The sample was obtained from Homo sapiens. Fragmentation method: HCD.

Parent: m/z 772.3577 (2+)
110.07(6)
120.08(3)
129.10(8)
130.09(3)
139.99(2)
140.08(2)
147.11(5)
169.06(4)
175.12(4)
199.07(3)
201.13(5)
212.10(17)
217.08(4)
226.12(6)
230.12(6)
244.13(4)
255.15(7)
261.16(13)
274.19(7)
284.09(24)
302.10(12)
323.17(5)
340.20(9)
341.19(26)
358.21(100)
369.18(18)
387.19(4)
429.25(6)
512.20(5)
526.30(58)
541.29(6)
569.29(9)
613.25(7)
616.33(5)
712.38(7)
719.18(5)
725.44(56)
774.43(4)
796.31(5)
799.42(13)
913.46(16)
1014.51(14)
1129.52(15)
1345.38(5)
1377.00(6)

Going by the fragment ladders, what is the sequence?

Converting the precursor at m/z 772.3577 (2+) to neutral mass gives 1542.701 Da.

Start at 19.018 (water plus a proton) and follow the y series from the C-terminus:
y1 147.11: +128.09 = K
y2 261.16: +114.05 = N
y3 358.21: +97.05 = P
y4 429.25: +71.04 = A
y5 526.30: +97.05 = P
y6 712.38: +186.08 = W
y7 799.42: +87.04 = S
y8 913.46: +114.04 = N
y9 1014.51: +101.05 = T
y10 1129.52: +115.01 = D
Between the last y ion and the whole peptide (MH+): 414.19 = a gap of unknown composition

What the steps support is (414.19 Da)DTNSWPAPNK; they leave the rest open.

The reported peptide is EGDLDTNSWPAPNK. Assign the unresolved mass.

- EGDL: calculated 414.175, observed 414.19
Whole peptide: calculated 1542.695 Da, measured 1542.701.

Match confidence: 0.99
Identified fragments: {"y1+": 147.11, "y2+": 261.16, "y3+": 358.21, "y4+": 429.25, "y5+": 526.30, "y6+": 712.38, "y7+": 799.42, "y8+": 913.46, "y9+": 1014.51, "y10+": 1129.52, "b3+": 302.10, "y1-H2O+": 129.10, "y1-NH3+": 130.09, "y2-NH3+": 244.13, "y3-H2O+": 340.20, "y3-NH3+": 341.19, "b2-H2O+": 169.06, "b3-H2O+": 284.09, "b5-H2O+": 512.20, "b6-H2O+": 613.25, "int DT-H2O": 199.07, "int PN": 212.10, "int DT": 217.08}